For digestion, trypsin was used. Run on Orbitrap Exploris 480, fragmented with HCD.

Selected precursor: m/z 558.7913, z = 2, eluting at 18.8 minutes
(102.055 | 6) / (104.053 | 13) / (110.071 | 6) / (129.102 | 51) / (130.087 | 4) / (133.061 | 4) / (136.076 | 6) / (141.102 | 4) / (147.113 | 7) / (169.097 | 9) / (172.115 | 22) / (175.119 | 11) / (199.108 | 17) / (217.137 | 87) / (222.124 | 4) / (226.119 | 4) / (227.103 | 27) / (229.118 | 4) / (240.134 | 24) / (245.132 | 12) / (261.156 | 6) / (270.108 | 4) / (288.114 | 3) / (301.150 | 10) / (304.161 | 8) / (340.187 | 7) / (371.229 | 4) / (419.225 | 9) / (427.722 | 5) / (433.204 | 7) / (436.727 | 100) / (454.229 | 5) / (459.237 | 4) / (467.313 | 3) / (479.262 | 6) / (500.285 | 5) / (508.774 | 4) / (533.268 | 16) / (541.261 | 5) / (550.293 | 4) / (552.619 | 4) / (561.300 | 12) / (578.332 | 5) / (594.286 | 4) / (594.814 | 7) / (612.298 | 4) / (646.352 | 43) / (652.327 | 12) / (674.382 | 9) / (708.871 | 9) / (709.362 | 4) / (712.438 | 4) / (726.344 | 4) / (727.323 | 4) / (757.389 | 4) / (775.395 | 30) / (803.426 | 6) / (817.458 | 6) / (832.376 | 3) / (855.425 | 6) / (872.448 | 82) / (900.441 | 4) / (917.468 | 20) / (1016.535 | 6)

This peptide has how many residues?
Residue count: 10.

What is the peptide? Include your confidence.
MIPEINSANK
Reliability: high, 99%

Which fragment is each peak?
E immonium at 102.055; M immonium at 104.053; y1-H2O at 129.102; y1-NH3 at 130.087; y1 at 147.113; int PE-CO at 199.108; a2 at 217.137; int PE at 227.103; b2 at 245.132; y2 at 261.156; int IPE at 340.187; y4 at 419.225; y8-H2O^2 at 427.722; y8^2 at 436.727; int PEIN at 454.229; y5 at 533.268; int PEINS at 541.261; int PEINSA at 612.298; y6 at 646.352; y7-H2O at 757.389; y7 at 775.395; y8-NH3 at 855.425; y8 at 872.448
Looks chimeric with: EKIDATVNELKEER, 3+, precursor 558.63. Ions: y1 at 175.119; y2 at 304.161; b3 at 371.229; y3 at 433.204; y4 at 561.300; y5 at 674.382; y6 at 803.426; y7 at 917.468; y8 at 1016.535